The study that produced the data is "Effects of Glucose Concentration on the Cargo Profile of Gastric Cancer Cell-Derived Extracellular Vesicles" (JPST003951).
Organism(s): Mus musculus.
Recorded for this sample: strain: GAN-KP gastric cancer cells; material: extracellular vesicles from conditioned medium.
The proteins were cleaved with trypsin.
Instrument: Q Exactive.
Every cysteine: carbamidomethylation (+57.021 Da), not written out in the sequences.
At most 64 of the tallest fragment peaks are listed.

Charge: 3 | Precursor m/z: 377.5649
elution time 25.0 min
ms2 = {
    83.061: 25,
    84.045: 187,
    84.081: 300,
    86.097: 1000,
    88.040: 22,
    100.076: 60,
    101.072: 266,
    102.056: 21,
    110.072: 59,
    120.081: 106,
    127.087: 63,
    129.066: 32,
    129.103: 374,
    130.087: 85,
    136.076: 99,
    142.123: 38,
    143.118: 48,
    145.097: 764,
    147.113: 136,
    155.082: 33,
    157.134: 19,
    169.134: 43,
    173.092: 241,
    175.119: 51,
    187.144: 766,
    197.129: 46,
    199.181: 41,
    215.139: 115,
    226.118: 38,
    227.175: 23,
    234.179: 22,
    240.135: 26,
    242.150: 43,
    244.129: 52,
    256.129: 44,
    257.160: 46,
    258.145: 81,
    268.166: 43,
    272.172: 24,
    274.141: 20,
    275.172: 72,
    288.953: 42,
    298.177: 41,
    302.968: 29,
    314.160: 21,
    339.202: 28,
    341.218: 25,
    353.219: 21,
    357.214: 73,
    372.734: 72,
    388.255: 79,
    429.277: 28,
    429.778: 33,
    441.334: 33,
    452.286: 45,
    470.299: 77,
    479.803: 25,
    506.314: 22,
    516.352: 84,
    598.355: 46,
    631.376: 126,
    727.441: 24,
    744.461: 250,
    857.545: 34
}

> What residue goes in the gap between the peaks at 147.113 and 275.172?
The match is glutamine (Q): gap 128.059, residue mass 128.059.

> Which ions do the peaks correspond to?
y1 +K (147.11), y2 +Q (275.17), y3 +L (388.26), y4 +K (516.35), y5 +D (631.38), y6 +L (744.46), y6^2 (372.73), y7 +I (857.55), y7^2 (429.28), y8^2 +T (479.80), b2 +TA (173.09), b3 +T (274.14), y1-H2O (129.10), y1-NH3 (130.09), y2-H2O (257.16), y2-NH3 (258.15), y6-NH3 (727.44), y9-H2O^2 (506.31), b2-H2O (155.08), b3-H2O (256.13), a2 (145.10), int(TI-CO) (187.14), int(TI-H2O) (197.13), int(IL-CO) (199.18), int(TI) (215.14), int(IL) (227.18), int(LQ) (242.15), int(DK) (244.13), int(LDK) (357.21), int(ILDK) (470.30), imm(Q-NH3) (84.05), imm(K-NH3) (84.08), imm(L/I) (86.10), imm(D) (88.04), imm(Q) (101.07)

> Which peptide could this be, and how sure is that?
TATILDKLQK (0.99)

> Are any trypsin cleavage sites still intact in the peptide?
1, located after K7.

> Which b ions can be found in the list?
b2 and b3.

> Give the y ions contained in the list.
y1, y2, y3, y4, y5, y6, y7 and y8.